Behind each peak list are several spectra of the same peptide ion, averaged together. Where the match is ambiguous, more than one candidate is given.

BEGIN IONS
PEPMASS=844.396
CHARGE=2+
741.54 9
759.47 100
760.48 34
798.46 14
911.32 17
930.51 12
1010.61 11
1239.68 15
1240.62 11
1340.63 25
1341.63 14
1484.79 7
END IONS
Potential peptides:
#1 YAITDDYSPPDVFGK (prob. 0.90)
Modified residues: none
Intensity explained: 86%
Stretches of unproven order: Y1-I3, D5-S8, P9-F13, G14-K15
Interpreted peaks: 759.47 is y7 | 760.48 is y7 isotope | 1340.63 is y12 | 911.32 is b8-H2O | 1239.68 is y11 | 1341.63 is y12 isotope | 1240.62 is y11 isotope | 741.54 is y7-H2O | 1484.79 is b13

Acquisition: Origin (species): Plasmodium falciparum. Fragmentation method: CID. Fragment tolerance: 0.5 m/z.